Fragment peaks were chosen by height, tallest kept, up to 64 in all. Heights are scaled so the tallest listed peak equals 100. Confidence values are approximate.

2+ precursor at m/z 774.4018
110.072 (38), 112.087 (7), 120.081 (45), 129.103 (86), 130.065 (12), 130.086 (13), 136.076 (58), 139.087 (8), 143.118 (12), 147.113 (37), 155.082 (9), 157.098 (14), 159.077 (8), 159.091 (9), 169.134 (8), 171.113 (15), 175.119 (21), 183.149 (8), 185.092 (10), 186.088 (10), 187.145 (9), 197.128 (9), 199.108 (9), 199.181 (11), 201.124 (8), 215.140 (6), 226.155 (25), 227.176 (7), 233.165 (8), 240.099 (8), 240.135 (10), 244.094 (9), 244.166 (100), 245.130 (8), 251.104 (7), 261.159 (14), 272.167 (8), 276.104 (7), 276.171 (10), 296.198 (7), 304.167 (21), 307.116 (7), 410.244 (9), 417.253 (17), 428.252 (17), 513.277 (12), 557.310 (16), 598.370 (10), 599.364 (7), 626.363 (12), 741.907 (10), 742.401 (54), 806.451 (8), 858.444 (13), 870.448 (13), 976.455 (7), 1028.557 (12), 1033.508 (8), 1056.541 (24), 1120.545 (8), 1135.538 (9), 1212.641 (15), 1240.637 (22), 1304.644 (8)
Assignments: 147.11 [y(1)+ +K] | 244.17 [y(2)+ +P] | 428.25 [y(4)+ +PS] | 244.09 [b(3)+ +[Formyl]-SAG] | 513.28 [b(5)+ +IR] | 626.36 [b(6)+ +I] | 870.45 [b(8)+ +PM[Oxidation]] | 1033.51 [b(9)+ +Y] | 1120.55 [b(10)+ +S] | 1304.64 [b(12)+ +PS] | 129.10 [y(1)-H2O+] | 130.09 [y(1)-NH3+] | 226.16 [y(2)-H2O+] | 410.24 [y(4)-H2O+] | 806.45 [b(8)-CH4SO+] | 1240.64 [b(12)-CH4SO+] | 159.08 [a(2)+] | 598.37 [a(6)+] | 742.40 [precursor-CH4SO++] | 112.09 [imm. R-NH3] | 136.08 [imm. Y]
Peptide: [Formyl]-SAGIRIPM[Oxidation]YSPSPK
Confidence in the match: 75%

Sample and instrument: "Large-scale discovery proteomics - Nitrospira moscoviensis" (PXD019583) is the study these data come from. The sample material stems from Nitrospira moscoviensis. Sample conditions: strain: M-1; genome: NZ_CP011801.1; material: cells; medium: NOB mineral salts medium with nitrite; setting: membrane bioreactor, steady state; extract: membrane protein fraction (DDM solubilised). Protein cleavage by trypsin. Which instrument? Q Exactive.